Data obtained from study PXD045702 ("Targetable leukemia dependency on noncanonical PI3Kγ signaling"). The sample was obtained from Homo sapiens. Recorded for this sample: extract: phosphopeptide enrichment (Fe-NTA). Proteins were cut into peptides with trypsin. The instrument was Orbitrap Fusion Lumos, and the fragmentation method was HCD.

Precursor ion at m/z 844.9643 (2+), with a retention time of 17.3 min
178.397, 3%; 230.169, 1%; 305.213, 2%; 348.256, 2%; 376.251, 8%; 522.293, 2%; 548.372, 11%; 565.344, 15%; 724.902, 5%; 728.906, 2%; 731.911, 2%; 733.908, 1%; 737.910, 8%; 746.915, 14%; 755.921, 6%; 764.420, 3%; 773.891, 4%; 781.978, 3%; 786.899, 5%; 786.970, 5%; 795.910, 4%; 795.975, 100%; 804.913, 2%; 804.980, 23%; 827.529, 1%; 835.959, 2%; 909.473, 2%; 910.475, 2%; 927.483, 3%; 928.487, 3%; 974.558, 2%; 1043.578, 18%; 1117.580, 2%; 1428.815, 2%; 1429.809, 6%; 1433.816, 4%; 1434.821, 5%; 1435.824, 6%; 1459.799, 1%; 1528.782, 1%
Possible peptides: {"[TMTpro]-SSERPLS[Phospho]PK[TMTpro]": "high, 90%"}
Modifications: a TMTpro tag on the N-terminus, phosphorylation on S7 and a TMTpro tag on K9
Molecular formula: C58[13C]14H124N15[15N]4O24P
Mass error: -0.9 ppm
Matched intensity: 48%
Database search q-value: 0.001
Protein: Rho guanine nucleotide exchange factor 6 (ARHGEF6, Q15052)
Taxon: Homo sapiens
Stretches of unproven order: S1-R4, P5-L6, P8-K9
Peak assignments:
| m/z | ion |
|---|---|
| 548.37 | y2 |
| 764.42 | b4 |
| 974.56 | b6 |
| 827.53 | y5-H3PO4 |
| 1043.58 | b7-H3PO4 |
| 522.29 | b7-H3PO4^2+ |
| 795.98 | precursor-H3PO4^2+ |
| 835.96 | precursor-H2O^2+ |
| 305.21 | whole tag |